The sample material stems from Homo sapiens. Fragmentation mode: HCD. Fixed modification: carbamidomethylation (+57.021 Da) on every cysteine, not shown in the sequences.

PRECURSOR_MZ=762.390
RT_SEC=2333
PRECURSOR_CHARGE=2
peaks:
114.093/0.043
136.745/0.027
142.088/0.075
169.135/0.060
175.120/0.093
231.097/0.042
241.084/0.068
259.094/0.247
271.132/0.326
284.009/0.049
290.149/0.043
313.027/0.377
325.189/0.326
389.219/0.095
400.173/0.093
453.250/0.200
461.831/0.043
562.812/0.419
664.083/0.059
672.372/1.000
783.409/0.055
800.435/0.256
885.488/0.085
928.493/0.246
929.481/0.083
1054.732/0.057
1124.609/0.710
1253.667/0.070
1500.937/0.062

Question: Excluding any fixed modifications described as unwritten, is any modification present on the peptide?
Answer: Yes, specifically acetylation on the N-terminus.

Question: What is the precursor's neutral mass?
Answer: M = (m/z − 1.00728) × 2 = 1522.765 Da.

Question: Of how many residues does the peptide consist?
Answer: 13 residues long.

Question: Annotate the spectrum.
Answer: {"y1 +R": 175.12, "y2 +D": 290.15, "y3 +V": 389.22, "y6 +PSV": 672.37, "y7 +Q": 800.44, "y8 +Q": 928.49, "y10 +PV": 1124.61, "y10++": 562.81, "y11 +E": 1253.67, "b1 +(ac)-V": 142.09, "b2 +E": 271.13, "b3 +E": 400.17, "y7-NH3": 783.41, "a1": 114.09, "int(EE-H2O)": 241.08, "int(EE)": 259.09, "int(PVQ)": 325.19, "int(PVQQ)": 453.25}

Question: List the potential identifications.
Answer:
1. (ac)-VEEPVQQPSVVDR | 99%

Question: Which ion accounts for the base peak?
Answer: The signal at m/z 672.372 corresponds to y6, namely the last 6 residues (PSVVDR), charge 1+.